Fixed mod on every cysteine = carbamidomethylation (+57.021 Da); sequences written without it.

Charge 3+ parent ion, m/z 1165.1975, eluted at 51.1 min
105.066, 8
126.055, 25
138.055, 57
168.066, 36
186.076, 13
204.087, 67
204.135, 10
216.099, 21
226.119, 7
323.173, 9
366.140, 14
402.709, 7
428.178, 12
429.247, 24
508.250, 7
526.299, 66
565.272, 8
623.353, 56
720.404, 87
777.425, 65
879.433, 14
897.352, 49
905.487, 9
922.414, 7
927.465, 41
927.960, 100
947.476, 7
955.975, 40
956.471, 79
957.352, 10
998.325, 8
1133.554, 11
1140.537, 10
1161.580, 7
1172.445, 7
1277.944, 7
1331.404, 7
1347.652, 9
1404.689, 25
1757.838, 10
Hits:
#1 SQPSAGDGNQDDGPQQGPPQQGGQ(deam)QQQGPPPPQGK (30%)
#2 SQPSAGDGNQDDGPQQGPPQQGGQQ(deam)QQGPPPPQGK (30%)
#3 SQPSAGDGNQDDGPQQGPPQQGGQQQ(deam)QGPPPPQGK (25%)
#4 another sequence or form (15%)
Measured neutral mass: 3492.571 Da
Labelled peaks (first sequence): 204.135 y2, 429.247 y4, 526.299 y5, 623.353 y6, 720.404 y7, 777.425 y8, 905.487 y9, 1404.689 y14, 879.433 y17^2, 927.960 y18^2, 956.471 y19^2, 216.099 b2, 1172.445 b12, 226.119 QP internal, 323.173 PPQ internal, 428.178 PSAGD internal, 508.250 PQQGP internal, 565.272 PPQQGG internal

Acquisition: Species: Homo sapiens. MS2 fragmentation method: HCD.